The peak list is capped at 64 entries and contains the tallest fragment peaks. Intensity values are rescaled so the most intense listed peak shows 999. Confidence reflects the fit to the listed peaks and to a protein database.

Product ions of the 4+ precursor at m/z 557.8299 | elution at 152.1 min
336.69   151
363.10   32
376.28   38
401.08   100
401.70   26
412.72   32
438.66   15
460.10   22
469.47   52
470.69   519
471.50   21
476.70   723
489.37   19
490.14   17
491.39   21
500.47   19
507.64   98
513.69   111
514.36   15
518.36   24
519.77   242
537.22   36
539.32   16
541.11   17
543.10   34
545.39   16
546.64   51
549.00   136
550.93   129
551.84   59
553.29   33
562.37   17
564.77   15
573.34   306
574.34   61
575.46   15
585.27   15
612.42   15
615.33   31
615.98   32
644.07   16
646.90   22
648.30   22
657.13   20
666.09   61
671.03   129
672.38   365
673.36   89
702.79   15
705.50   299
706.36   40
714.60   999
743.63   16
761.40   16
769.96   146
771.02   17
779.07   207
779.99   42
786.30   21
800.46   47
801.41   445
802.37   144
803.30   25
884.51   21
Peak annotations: y1 (376.28) | y7(2+) (550.93) | y8(2+) (615.33) | y9(2+) (666.09) | y10(2+) (714.60) | y10(3+) (476.70) | y11(2+) (779.07) | y11(3+) (519.77) | b2 (460.10) | b3 (573.34) | b4 (672.38) | b4(2+) (336.69) | b5 (801.41) | y10-H2O(2+) (705.50) | y11-H2O(2+) (769.96) | b3 iso1 (574.34) | b4 iso1 (673.36) | b5 iso1 (802.37)
Match: (tmt)-TELVEPTEYLVVHLK(tmt) (99%)
Modified residues: a TMT 6/10/11-plex tag on the N-terminus and a TMT 6/10/11-plex tag on K15
Formula: C98[13C]8H172N20[15N]2O29
Calculated monoisotopic mass: 2227.2870 Da
Error: +1.6 ppm
Organism: Homo sapiens
Precursor neutral mass: 2227.290 Da

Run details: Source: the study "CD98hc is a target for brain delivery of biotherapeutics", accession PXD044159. The material is from Homo sapiens. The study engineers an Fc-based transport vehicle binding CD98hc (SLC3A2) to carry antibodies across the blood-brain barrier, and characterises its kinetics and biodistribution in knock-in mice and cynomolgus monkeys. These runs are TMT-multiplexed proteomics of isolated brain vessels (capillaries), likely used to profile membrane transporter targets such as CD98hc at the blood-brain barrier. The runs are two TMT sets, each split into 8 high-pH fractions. Brain capillaries lysed in DDM buffer, sonicated, reduced/alkylated, TCA-precipitated, LysC/trypsin digested, TMT 10-plex labelled, pooled, high-pH reversed-phase fractionated into 8 fractions; LC-MS2/MS3 on Orbitrap Fusion. Proteins were cut into peptides with trypsin. Which instrument and fragmentation? Orbitrap Fusion and CID. Fragments were measured at unit resolution, so match them within 0.5 m/z.